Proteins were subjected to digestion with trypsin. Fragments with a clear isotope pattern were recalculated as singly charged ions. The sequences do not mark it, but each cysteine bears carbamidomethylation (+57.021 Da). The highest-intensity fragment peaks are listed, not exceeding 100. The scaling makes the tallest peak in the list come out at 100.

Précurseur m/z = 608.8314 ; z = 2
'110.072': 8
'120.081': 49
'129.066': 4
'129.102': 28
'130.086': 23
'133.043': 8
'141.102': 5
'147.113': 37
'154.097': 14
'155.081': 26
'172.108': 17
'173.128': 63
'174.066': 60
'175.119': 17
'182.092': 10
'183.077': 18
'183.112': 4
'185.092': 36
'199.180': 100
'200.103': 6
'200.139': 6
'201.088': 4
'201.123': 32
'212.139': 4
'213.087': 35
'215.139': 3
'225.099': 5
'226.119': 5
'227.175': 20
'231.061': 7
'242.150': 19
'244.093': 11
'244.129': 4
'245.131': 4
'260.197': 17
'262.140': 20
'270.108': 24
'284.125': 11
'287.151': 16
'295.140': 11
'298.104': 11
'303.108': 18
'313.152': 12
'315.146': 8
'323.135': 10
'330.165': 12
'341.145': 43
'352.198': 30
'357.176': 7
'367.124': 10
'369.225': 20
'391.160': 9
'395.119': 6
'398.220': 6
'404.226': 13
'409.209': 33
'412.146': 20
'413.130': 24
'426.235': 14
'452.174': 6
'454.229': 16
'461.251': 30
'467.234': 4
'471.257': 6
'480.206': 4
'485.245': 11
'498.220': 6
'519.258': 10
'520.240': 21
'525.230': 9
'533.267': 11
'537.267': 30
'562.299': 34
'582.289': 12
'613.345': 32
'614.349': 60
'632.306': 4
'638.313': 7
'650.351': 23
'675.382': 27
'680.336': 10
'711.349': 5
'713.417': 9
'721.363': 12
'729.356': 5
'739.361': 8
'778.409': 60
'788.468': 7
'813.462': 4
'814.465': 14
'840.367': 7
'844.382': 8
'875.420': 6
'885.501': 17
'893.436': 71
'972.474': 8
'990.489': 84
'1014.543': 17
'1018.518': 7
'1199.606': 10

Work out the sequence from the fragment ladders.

The precursor appears at m/z 608.8314 with charge 2+; its neutral mass is 1215.648 Da.

y series read C-terminus first; origin at water plus a proton (19.018):
y1 147.113: +128.095 = K
y2 262.140: +115.027 = D
y3 409.209: +147.069 = F
y4 537.267: +128.058 = Q
y5 650.351: +113.084 = L/I
y? 778.409: +128.058 = a gap (could be Q, or A + G, in either order)
y? 893.436: +115.027 = D
y? 990.489: +97.053 = P
Last y -> MH+ (whole peptide): 226.17 = maybe L/I + L/I

Partial sequence: (226.17 Da)PD(128.058 Da)LQFDK. I and L are not distinguished.

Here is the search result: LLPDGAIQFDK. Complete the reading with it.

LL accounts for the 226.17 gap (calc. 226.168).
GA accounts for the 128.058 gap (calc. 128.059).
The whole peptide comes to 1215.650 Da, against 1215.648 measured.

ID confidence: high
Interpreted peaks: 199.180 a2, 990.489 y9, 893.436 y8, 778.409 y7, 120.081 Imm-F, 341.145 internal-PDGA, 147.113 y1, 409.209 y3, 537.267 y4, 129.102 y1-H2O, 270.108 internal-PDG, 130.086 y1-NH3, 650.351 y5, 520.240 y4-NH3, 262.140 y2, 227.175 b2, 242.150 internal-GAI, 454.229 internal-PDGAI, 582.289 internal-PDGAIQ, 244.093 internal-DGA, 519.258 y4-H2O, 391.160 internal-QFD, 972.474 y9-H2O, 357.176 internal-DGAI, 875.420 y8-H2O, 244.129 y2-H2O